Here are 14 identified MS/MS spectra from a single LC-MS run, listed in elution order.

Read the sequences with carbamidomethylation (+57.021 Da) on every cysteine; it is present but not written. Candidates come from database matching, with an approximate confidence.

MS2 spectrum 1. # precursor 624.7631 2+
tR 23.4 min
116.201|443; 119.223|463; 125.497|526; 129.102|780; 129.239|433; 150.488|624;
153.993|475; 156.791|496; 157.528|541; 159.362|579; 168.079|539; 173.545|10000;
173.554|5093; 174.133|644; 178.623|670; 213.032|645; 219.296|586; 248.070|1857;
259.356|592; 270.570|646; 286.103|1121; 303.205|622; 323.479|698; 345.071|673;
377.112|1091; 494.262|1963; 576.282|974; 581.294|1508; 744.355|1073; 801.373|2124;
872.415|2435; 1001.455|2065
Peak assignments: y8+ 872.42; y7+ 801.37; y9+ 1001.46; y4+ 494.26; b2+ 248.07; y5+ 581.29; b3+ 377.11; y6+ 744.36; y1-H2O+ 129.10
Sequence: SCEAGYSPSYK [secure, 99%]
Protein: Cathepsin B (Ctsb, P10605)
Order not fixed by the main ion series: S1-C2, P8-K11

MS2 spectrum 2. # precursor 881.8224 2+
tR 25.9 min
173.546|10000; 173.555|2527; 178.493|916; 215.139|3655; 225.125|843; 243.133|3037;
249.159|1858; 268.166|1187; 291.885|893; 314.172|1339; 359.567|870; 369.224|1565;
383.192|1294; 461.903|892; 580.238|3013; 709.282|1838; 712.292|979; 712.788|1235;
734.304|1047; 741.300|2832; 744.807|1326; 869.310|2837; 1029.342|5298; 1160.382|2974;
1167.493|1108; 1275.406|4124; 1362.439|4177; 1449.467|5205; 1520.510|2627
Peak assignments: y8+ 1029.34; y12+ 1449.47; y11+ 1362.44; y10+ 1275.41; a2+ 215.14; b2+ 243.13; y5+ 580.24; y9+ 1160.38; y7+ 869.31; y13+ 1520.51; y6+ 709.28; b3+ 314.17; b4-H2O+ 383.19; b7+ 734.30; b2-H2O+ 225.13
Sequence: ELASSDMCCESCGEK [secure, 99%]
Protein: Ubl carboxyl-terminal hydrolase 18 (Usp18, Q9WTV6)
Order not fixed by the main ion series: E1-L2, S11-K15

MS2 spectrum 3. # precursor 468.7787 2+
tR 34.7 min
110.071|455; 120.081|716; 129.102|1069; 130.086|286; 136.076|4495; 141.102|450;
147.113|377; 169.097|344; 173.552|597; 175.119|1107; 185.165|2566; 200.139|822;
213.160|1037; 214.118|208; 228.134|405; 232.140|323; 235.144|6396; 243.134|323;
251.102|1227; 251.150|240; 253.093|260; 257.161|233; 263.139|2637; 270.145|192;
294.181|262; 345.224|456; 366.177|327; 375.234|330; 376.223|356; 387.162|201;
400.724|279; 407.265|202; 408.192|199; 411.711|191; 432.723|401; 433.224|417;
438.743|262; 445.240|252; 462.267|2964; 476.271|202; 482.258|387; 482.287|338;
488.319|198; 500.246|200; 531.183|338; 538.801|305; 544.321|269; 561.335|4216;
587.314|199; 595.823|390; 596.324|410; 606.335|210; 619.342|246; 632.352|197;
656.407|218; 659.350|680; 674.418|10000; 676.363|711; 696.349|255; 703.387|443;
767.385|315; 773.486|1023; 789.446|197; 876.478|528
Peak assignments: y6+ 674.42; a2+ 235.14; imm. Y 136.08; y5+ 561.34; y4+ 462.27; b2+ 263.14; internal VI-CO 185.17; y1+ 175.12; internal VI 213.16; y7+ 773.49; b3+ 376.22; y3+ 375.23; y4-NH3+ 445.24; y2-NH3+ 257.16; y6-H2O+ 656.41
Sequence: YVIVSTVR [secure, 99%]
Order not fixed by the main ion series: T6-V7

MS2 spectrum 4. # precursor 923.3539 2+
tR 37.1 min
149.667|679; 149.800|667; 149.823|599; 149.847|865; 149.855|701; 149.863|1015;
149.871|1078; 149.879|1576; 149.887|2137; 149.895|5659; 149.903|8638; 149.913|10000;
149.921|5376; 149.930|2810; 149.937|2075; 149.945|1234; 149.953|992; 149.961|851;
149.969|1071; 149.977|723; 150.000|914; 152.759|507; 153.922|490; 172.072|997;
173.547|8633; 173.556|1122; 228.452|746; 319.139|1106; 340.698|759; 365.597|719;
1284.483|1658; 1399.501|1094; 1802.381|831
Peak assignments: y10+ 1284.48; b3+ 319.14; y11+ 1399.50; b2+ 172.07
Sequence: NGFQDSSCEDEWESR [probable, 90%]
Protein: WAS/WASL-interacting protein family member 1 (Wipf1, Q8K1I7)
Order not fixed by the main ion series: N1-G2, S6-R15

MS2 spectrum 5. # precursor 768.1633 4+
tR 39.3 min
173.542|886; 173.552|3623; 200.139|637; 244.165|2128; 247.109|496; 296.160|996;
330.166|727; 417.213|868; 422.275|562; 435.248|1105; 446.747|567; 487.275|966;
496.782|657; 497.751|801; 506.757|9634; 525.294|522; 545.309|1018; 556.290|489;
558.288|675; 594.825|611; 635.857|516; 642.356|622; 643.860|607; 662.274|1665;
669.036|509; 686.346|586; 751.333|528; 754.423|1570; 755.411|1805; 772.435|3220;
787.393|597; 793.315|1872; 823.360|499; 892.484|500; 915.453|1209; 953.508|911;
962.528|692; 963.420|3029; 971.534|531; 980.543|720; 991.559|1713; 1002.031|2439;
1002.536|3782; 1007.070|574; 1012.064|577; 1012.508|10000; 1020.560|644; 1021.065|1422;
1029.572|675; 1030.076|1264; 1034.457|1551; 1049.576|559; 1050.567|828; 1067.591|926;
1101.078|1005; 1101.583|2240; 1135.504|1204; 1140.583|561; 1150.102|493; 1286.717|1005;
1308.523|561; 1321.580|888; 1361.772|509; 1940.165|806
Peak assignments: y11+ 1012.51; y11++ 506.76; y22++ isotope 1002.54; b7+ 772.44; y22++ 1002.03; y24++ isotope 1101.58; y2+ 244.17; b7-NH3+ 755.41; b7-H2O+ 754.42; b21-NH3++ 1021.07; b21++ isotope 1030.08; y10+ 915.45; b8++ 435.25; y24++ 1101.08; internal PPT 296.16; b10+ 1067.59; y21++ 953.51; internal PTFA 417.21; b10-NH3+ 1050.57; y11-H2O++ 497.75; y6+ 558.29; b21++ 1029.57; b21-H2O++ 1020.56; a2+ 200.14; y8+ 787.39; y7+ 686.35; internal PPVK 422.28; b10-H2O+ 1049.58; b20-NH3++ 971.53; b10-H2O++ 525.29; b18-NH3++ 892.48; y12++ 556.29
Sequence: QVKPTFAPPTPPVKPGTGGTVPGATQGAGEPK [probable, 90%]
Protein: Disintegrin and metalloproteinase domain-containing protein 8 (Adam8, Q05910)
Order not fixed by the main ion series: Q1-A7, P9-T10, P12-T20, G23-A24, G27-E30, P31-K32

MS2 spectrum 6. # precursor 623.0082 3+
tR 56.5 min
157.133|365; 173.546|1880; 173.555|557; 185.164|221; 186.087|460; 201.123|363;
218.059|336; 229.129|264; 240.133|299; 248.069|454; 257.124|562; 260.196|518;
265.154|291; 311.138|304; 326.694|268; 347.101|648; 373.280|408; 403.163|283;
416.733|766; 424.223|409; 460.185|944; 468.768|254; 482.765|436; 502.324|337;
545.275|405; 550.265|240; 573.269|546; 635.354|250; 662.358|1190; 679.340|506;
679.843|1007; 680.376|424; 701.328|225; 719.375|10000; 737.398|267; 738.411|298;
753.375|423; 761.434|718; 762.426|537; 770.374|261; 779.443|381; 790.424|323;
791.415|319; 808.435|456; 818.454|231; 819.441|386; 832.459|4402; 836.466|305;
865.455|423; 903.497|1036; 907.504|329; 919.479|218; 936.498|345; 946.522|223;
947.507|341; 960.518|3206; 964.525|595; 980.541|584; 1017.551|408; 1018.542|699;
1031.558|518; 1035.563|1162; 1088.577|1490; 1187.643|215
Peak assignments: y6+ 719.38; y7+ 832.46; y9+ 960.52; y11+ 1088.58; y5+ 662.36; b10+ 1035.56; y8+ 903.50; internal IGCE 460.19; y7++ 416.73; b6-H2O+ 761.43; b10-NH3+ 1018.54; internal GCE 347.10; b9+ 964.53; internal GAGA 257.12; y2+ 260.20; y10+ 1031.56; internal GAG 186.09; b9++ 482.77; b5+ 680.38; internal YFL 424.22; b10-H2O+ 1017.55; y3+ 373.28; b7-NH3+ 819.44; b6+ 779.44; y4+ 502.32; internal GC 218.06; b8+ 907.50; b7+ 836.47; internal YF 311.14; b2-NH3+ 240.13; internal CEL 403.16; b4-NH3+ 550.27; b7-H2O+ 818.45; b9-H2O+ 946.52; y12+ 1187.64
Sequence: QKYFLVGAGAIGCELLK [secure, 99%]
Order not fixed by the main ion series: Q1-L5, L16-K17

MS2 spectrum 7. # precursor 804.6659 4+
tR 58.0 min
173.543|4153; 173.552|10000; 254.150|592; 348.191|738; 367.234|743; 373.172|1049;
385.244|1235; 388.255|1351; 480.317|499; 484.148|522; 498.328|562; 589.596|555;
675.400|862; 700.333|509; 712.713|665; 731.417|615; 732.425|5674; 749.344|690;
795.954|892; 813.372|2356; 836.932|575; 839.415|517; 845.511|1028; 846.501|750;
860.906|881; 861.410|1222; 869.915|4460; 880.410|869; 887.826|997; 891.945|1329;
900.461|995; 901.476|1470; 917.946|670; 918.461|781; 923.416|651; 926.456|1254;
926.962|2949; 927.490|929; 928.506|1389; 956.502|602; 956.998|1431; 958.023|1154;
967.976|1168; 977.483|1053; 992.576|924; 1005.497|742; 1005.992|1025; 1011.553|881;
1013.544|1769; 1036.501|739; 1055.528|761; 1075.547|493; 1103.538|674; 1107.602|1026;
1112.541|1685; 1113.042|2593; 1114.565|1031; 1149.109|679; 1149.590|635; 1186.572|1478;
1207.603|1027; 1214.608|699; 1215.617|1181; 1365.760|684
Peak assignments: y8+ 732.43; b15++ 869.92; b20++ isotope 1113.04; b14++ 813.37; b20++ 1112.54; y4+ 388.26; b16++ 926.46; internal LITG 385.24; b15-H2O++ isotope 861.41; b17-H2O++ 967.98; y19-NH3++ 958.02; internal TGVD 373.17; y9+ 845.51; y11+ 1107.60; b18++ isotope 1005.99; y10+ 992.58; y16++ 795.95; b15-H2O++ 860.91; y7+ 675.40; b18++ 1005.50; b13++ 749.34; b20-H2O++ 1103.54; b16-NH3++ 917.95
Sequence: EQNLQGQHPHDNVQLITGVDFIGSTVGLAK [probable, 90%]
Protein: Disintegrin and metalloproteinase domain-containing protein 8 (Adam8, Q05910)
Order not fixed by the main ion series: E1-V13, T17-G18, S24-V26, G27-K30

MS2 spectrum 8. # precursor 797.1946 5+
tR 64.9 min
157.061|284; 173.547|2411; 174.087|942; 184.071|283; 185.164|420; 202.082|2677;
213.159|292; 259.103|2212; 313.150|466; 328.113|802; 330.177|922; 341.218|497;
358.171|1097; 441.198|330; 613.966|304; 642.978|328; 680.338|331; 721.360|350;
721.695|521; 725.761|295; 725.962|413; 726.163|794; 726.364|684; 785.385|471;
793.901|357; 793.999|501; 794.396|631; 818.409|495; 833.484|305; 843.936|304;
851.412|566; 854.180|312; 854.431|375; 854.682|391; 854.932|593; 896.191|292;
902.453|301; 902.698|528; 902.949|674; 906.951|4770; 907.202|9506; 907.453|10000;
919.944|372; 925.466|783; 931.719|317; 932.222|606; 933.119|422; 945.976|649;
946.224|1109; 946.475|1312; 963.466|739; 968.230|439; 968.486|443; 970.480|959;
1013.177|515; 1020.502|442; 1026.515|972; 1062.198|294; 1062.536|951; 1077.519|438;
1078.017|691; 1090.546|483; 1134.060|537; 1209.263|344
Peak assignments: b2+ 202.08; b3+ 259.10; b4+ 358.17; y25+++ 970.48; y27+++ isotope 1062.54; a2+ 174.09; a4+ 330.18; internal PDD 328.11; y16++ 963.47; y18++ isotope 1078.02; y13++ 794.40; y14++ 851.41; y19++ 1134.06; y26+++ 1013.18; y21+++ 818.41; y13-H2O++ 785.39; b19-NH3++ 1020.50; y18++ 1077.52; y15++ 919.94; y12-H2O++ 721.36; y17+++ 680.34; internal PDDI 441.20; y27+++ 1062.20; b2-H2O+ 184.07
Sequence: NSGVPDDIFKLDDLSVLDLSHNQLTECPRELENAK [probable, 90%]
Protein: Protein flightless-1 homolog (Flii, Q9JJ28)
Order not fixed by the main ion series: N1-S2, P5-I8, L11-L14, S15-V16, Q23-K35

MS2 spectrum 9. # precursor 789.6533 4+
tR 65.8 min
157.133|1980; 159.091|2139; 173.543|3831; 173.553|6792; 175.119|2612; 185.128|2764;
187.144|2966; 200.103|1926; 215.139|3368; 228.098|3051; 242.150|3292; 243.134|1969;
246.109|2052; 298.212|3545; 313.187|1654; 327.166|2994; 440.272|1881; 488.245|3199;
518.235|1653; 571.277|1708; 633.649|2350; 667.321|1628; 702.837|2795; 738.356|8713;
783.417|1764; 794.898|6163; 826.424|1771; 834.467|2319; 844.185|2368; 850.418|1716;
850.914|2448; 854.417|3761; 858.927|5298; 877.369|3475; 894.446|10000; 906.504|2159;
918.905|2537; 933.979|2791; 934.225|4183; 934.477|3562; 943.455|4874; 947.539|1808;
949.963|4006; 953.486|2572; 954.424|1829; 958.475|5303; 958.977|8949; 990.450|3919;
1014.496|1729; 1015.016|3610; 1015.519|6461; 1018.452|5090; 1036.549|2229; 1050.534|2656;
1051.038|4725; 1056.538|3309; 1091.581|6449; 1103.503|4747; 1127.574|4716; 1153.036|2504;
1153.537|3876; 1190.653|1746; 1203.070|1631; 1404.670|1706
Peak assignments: y15++ 894.45; y16++ isotope 958.98; y12++ 738.36; y17++ isotope 1015.52; y13++ 794.90; y16++ 958.48; y14++ 858.93; b8+ 943.46; y18++ isotope 1051.04; b10+ 1127.57; y16-NH3++ 949.96; y17++ 1015.02; b3+ 298.21; b9+ 1056.54; y11++ 702.84; b2+ 185.13; y18++ 1050.53; y1+ 175.12; y14-NH3++ isotope 850.91; a2+ 157.13; b7+ 783.42; y14-NH3++ 850.42; y4+ 571.28; y11+ 1404.67; internal ALQ 313.19; y10++ 667.32
Sequence: LALLQDECLALQAQIAAFTEQKEHMQR [secure, 99%]
Protein: FK506-binding protein 15 (Fkbp15, Q6P9Q6)
Order not fixed by the main ion series: L1-A2, L4-E7, F18-E23, H24-Q26

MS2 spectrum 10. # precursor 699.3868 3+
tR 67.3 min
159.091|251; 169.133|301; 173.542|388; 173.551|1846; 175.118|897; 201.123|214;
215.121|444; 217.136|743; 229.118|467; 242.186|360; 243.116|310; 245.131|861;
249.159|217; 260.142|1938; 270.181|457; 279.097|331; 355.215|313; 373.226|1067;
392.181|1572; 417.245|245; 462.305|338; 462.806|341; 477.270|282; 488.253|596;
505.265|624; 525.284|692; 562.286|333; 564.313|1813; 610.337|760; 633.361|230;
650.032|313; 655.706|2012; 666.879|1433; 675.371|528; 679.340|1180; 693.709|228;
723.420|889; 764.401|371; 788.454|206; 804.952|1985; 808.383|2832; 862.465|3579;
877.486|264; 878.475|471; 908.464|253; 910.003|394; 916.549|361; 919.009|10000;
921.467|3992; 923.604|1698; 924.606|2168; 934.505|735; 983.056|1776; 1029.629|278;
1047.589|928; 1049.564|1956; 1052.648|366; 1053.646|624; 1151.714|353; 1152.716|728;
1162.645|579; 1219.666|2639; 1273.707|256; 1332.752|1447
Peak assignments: y15++ 919.01; y7+ 921.47; y14++ 862.47; y6+ 808.38; y10+ 1219.67; y16+++ 655.71; y13++ 804.95; y8+ 1049.56; b2+ 260.14; y4+ 564.31; y16++ 983.06; internal LDY 392.18; y11+ 1332.75; y11++ 666.88; y5+ 679.34; b3+ 373.23; b9+ 1047.59; y1+ 175.12; y12++ 723.42; y10++ 610.34; b8+ 934.51; y8++ 525.28; internal LDYI 505.27; b4+ 488.25; y9+ 1162.65; internal LD 229.12; y15-H2O++ 910.00; b6+ 764.40; internal KL 242.19; internal DY 279.10; b3-H2O+ 355.22; b2-NH3+ 243.12; b7+ 877.49; y3+ 417.25; p-NH3+++ 693.71; internal LD-CO 201.12
Sequence: MKLDYILGLKIEDFLER [secure, 99%]
Protein: Small ribosomal subunit protein uS4 (Rps9, Q6ZWN5)
Order not fixed by the main ion series: L15-E16

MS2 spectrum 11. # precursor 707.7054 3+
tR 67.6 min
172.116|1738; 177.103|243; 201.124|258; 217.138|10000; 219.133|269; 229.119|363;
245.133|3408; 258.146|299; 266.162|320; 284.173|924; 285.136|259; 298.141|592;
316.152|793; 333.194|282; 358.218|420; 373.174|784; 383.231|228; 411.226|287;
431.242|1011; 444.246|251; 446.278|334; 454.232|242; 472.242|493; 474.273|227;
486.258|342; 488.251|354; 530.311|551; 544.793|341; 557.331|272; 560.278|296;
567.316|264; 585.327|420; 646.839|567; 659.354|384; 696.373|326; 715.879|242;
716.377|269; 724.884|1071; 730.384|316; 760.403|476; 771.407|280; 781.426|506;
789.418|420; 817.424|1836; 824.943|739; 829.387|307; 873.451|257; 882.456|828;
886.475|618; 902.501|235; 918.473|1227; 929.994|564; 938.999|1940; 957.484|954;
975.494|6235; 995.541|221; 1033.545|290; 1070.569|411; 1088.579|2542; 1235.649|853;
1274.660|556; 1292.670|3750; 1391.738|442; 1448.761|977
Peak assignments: a2+ 217.14; y9+ 975.49; y12+ 1292.67; b2+ 245.13; y10+ 1088.58; y18++ 939.00; y7+ 817.42; y8+ 918.47; y14++ 724.88; y3+ 431.24; y14+ 1448.76; y9-H2O+ 957.48; y2+ 284.17; y11+ 1235.65; y17++ 882.46; internal LDS 316.15; internal DSLG 373.17; y16++ 824.94; b9+ 886.48; internal LDS-H2O 298.14; y12++ 646.84; y18-H2O++ 929.99; y12-H2O+ 1274.66; y4+ 530.31; y15++ 781.43; y6+ 760.40; y13+ 1391.74; b3+ 358.22; y10-H2O+ 1070.57; y5+ 659.35; internal LD 229.12; y9++ 488.25; y10++ 544.79; y13++ 696.37; y2-H2O+ 266.16; b7+ 730.38; internal SLG 258.15; b5+ 560.28; b10+ 1033.55; y14-NH3++ 716.38; internal FH 285.14; internal SL 201.12; y17-H2O++ 873.45; y14-H2O++ 715.88; y19++ 995.54
Sequence: MILDSLGVGFLGTGTEVFHK [secure, 99%]
Protein: Cis-aconitate decarboxylase (Acod1, P54987)
Order not fixed by the main ion series: H19-K20

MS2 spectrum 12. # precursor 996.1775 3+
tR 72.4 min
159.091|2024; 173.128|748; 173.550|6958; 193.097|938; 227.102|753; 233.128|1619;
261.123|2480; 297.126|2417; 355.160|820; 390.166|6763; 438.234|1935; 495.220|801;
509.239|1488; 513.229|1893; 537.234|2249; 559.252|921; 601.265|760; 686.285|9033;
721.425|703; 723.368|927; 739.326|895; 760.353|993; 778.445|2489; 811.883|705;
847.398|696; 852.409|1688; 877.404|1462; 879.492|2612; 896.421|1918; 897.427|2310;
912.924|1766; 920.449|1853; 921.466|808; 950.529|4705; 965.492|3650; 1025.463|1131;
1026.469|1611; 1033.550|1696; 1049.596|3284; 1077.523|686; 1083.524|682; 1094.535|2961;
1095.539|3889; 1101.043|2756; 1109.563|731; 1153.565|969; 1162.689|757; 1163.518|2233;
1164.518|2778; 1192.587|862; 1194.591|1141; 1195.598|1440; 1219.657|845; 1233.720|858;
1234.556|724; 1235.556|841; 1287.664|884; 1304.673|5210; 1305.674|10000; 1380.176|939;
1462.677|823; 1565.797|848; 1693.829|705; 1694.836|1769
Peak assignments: y10+ 950.53; y11+ 1049.60; y9+ 879.49; y8+ 778.45; y4+ 438.23; b17++ 912.92; b16++ 877.40; b14++ 760.35; y13+ 1233.72; b13+ 1462.68; b6+ 601.27; y12+ 1162.69; y7+ 721.43
Sequence: DSGPLMPLHYFGFGYAALVATGGIIGYAK [probable, 90%]
Protein: Transmembrane protein 14C (Tmem14c, Q9CQN6)
Order not fixed by the main ion series: D1-M6, P7-F13, Y15-A16, G23-I25, G26-K29

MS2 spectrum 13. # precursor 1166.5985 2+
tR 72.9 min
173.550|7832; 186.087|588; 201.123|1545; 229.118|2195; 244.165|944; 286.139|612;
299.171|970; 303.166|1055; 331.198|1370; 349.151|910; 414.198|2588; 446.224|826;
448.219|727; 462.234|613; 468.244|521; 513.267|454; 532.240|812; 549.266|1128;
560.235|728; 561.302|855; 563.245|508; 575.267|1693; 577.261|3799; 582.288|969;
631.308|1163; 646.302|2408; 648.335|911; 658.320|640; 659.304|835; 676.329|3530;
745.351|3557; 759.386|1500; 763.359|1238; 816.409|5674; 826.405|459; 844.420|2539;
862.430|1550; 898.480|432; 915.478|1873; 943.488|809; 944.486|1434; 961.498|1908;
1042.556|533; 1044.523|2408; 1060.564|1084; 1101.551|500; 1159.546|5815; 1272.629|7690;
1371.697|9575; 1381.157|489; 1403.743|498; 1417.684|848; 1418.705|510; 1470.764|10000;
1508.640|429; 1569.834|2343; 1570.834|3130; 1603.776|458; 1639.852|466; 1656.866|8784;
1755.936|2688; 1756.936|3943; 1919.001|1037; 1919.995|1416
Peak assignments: y14+ 1470.76; y13+ 1371.70; y16+ 1656.87; y12+ 1272.63; y11+ 1159.55; y8+ 816.41; y17+ isotope 1756.94; b5+ 577.26; b7-H2O+ 745.35; b6+ 676.33; y15+ isotope 1570.83; y17+ 1755.94; b4+ 414.20; b8-H2O+ 844.42; y6+ 646.30; y10+ 1044.52; y15+ 1569.83; b2+ 229.12; b9+ 961.50; y9+ 915.48; y5+ 575.27; b8+ 862.43; a2+ 201.12; y7+ 759.39; y18+ isotope 1920.00; y3+ 331.20; b7+ 763.36; a5+ 549.27; b10+ 1060.56; y18+ 1919.00; internal LGQ 299.17; y2+ 244.17; a6+ 648.34; internal GQY 349.15; b6-NH3+ 659.30; y4+ 446.22; b9-H2O+ 943.49; b5-NH3+ 560.24; internal GQYV 448.22; b6-H2O+ 658.32; internal LGQY 462.23; b3+ 286.14; internal GQ 186.09; b10-H2O+ 1042.56; y16-NH3+ 1639.85
Sequence: DLGQYVSVVVLDEVGLAEDSPK [secure, 99%]
Protein: E3 ubiquitin-protein ligase RNF213 (Rnf213, E9Q555)
Order not fixed by the main ion series: D1-L2, P21-K22

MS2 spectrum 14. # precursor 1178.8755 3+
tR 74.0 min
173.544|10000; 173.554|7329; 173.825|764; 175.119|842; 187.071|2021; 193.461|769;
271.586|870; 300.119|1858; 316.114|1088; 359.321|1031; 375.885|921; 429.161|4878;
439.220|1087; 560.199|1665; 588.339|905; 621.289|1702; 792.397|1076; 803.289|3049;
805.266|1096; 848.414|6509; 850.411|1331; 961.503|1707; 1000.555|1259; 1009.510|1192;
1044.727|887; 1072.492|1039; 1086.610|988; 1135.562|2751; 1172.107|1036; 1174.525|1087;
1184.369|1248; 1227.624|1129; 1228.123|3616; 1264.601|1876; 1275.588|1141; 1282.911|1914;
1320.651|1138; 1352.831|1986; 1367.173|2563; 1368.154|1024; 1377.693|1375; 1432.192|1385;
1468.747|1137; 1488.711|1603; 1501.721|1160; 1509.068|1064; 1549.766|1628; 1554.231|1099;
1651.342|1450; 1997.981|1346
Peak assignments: y8+ 848.41; b4+ 429.16; b7+ 803.29; y11+ 1135.56; y12+ 1264.60; b3+ 300.12; y9+ 961.50; y5+ 621.29; b5+ 560.20; y15+ 1549.77; y13+ 1377.69; y19-H2O+ 1997.98; y23++ 1227.62; internal GEE 316.11
Sequence: (+42.01)-AGEEMNEDYPVEIHESLTALESSLGAVDDMLK [probable, 90%]
Protein: Nuclear nucleic acid-binding protein C1D (C1d, O35473)
Order not fixed by the main ion series: A1-E3, N6-E7, D8-Y9, P10-L17, T18-A19, G25-V27, D28-K32

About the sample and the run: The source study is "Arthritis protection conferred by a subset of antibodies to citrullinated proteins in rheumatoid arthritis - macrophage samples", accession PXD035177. The sample originates from Mus musculus. Sample details: material: macrophage protein extract; treatment: LPS stimulation overnight; dose: 500 ng/ml LPS; extract: immunoprecipitation with biotinylated monoclonal antibody. For digestion, trypsin was used. Peptides were fragmented with HCD and the spectra were recorded on Orbitrap Fusion Lumos.